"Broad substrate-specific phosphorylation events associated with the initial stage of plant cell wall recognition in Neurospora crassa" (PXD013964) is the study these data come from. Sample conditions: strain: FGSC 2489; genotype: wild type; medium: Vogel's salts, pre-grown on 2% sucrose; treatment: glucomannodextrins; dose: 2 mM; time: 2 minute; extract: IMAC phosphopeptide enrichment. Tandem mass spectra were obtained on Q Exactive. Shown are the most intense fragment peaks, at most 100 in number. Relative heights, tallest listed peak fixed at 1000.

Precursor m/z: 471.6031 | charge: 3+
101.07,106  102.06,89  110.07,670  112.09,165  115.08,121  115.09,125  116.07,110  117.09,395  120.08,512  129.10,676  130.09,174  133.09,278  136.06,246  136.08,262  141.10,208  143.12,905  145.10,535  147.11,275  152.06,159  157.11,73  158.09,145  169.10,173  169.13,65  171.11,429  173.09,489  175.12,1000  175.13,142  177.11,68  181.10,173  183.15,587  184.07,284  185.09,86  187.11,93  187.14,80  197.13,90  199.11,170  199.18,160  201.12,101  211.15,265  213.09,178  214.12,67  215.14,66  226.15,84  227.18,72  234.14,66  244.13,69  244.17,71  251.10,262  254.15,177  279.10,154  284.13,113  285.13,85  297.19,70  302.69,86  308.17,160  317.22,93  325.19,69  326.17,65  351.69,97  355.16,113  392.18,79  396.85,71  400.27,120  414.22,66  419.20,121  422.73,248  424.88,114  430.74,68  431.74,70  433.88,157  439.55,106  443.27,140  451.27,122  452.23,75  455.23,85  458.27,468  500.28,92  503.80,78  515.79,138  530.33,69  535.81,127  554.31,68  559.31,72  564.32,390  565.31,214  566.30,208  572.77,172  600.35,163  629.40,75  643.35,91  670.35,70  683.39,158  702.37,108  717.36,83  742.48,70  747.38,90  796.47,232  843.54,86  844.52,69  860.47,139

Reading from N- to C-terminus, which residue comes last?
Arginine, written R.

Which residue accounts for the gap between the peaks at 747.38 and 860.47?
Delta = 113.09; match: leucine or isoleucine (L/I) (residue mass 113.08).

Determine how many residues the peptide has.
It has 13 residues.

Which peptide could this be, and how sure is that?
GITAPILM(ox)EAPKR (confidence 0.99)

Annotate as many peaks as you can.
175.12 -> y1 +R | 400.27 -> y3 +PK | 600.35 -> y5 +EA | 747.38 -> y6 +M(ox) | 860.47 -> y7 +L | 430.74 -> y7^2 | 535.81 -> y9^2 +PI | 171.11 -> b2 +GI | 157.11 -> y1-18 | 158.09 -> y1-17 | 683.39 -> y6-64 | 796.47 -> y7-64 | 503.80 -> y9-64^2 | 254.15 -> b3-18 | 325.19 -> b4-18 | 143.12 -> a2 | 244.17 -> a3 | 102.06 -> imm E | 112.09 -> imm R-17

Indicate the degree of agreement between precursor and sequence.
Against the calculated m/z of 471.6025, the error is +1.2 ppm.